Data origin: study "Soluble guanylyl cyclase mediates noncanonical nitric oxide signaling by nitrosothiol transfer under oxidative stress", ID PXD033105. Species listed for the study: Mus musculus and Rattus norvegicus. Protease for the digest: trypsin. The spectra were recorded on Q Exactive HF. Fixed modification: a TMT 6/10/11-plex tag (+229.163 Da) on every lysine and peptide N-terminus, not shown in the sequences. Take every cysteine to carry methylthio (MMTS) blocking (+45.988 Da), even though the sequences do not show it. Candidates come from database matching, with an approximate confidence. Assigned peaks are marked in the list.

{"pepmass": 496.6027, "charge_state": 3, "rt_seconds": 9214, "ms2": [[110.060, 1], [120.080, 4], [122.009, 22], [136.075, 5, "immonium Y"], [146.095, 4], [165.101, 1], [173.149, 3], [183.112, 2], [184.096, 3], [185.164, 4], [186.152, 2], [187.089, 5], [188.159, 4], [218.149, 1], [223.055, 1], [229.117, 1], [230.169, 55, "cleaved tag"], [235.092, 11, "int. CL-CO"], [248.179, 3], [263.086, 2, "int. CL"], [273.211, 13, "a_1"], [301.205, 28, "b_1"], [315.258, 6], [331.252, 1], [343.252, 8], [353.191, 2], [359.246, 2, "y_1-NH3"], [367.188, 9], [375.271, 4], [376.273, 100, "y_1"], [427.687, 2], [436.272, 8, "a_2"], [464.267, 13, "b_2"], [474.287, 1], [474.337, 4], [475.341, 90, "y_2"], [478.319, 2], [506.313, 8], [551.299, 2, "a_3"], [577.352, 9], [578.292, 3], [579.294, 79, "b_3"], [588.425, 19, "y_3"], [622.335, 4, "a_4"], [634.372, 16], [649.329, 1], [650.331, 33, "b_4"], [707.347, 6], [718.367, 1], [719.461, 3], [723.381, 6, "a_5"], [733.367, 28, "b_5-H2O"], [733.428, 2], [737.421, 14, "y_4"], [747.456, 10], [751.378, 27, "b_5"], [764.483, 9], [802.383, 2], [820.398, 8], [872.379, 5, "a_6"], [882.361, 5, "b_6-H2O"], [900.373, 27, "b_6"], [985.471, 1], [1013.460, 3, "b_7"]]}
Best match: AYDATCLVK - 0.99
PTMs: only the fixed ones; Elemental formula: C60[13C]8H112N12[15N]2O18S2; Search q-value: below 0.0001; Measured neutral mass: 1486.786 Da